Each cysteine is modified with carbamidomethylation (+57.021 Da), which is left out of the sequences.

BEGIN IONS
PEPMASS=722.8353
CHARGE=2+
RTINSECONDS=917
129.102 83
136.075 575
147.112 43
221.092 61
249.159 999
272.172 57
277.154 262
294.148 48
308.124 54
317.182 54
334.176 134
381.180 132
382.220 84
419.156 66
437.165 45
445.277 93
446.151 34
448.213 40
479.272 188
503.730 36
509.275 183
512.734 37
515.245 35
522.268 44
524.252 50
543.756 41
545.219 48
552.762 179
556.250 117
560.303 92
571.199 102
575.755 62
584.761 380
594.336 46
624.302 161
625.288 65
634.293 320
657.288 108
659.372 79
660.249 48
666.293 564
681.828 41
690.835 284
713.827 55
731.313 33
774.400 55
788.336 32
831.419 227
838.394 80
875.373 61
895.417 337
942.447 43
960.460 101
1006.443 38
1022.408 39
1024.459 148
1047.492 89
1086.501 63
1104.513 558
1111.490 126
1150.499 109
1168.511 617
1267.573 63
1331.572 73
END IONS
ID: IYGSEGDVDKSM[Oxidation]K, probability 0.99
PTMs: oxidation on M12
Explained intensity: 87%
Measured neutral mass: 1443.656 Da
Fragment annotation: y1-H2O at 129.102, imm Y at 136.075, y1 at 147.112, int(YG) at 221.092, a2 at 249.159, b2 at 277.154, y2 at 294.148, int(YGS) at 308.124, y3-CH4SO at 317.182, b3 at 334.176, y3 at 381.180, int(YGSE) at 437.165, y4-CH4SO at 445.277, y8²⁺ at 448.213, y9-H2O²⁺ at 503.730, y4 at 509.275, y9²⁺ at 512.734, y10-CH4SO²⁺ at 524.252, y11-CH4SO²⁺ at 552.762, y10²⁺ at 556.250, y5-CH4SO at 560.303, y11-H2O²⁺ at 575.755, y11²⁺ at 584.761, y5 at 624.302, y12-CH4SO²⁺ at 634.293, y12-H2O²⁺ at 657.288, y6-CH4SO at 659.372, y12²⁺ at 666.293, parent-CH4SO²⁺ at 690.835, parent-H2O²⁺ at 713.827, y7-CH4SO at 774.400, y8-CH4SO at 831.419, y7 at 838.394, y8 at 895.417, y9-CH4SO at 960.460, y9-H2O at 1006.443, y9 at 1024.459, y10-CH4SO at 1047.492, y11-CH4SO at 1104.513, y10 at 1111.490, y11-H2O at 1150.499, y11 at 1168.511, y12-CH4SO at 1267.573, y12 at 1331.572

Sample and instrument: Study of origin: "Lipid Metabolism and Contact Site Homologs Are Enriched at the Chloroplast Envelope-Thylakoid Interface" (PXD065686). Source organism: Lathyrus oleraceus. Conditions of this sample: material: chloroplast membrane fraction; extract: sucrose gradient membrane fraction, in-gel tryptic digest. Cleaved with trypsin. MS/MS acquired on Orbitrap Eclipse.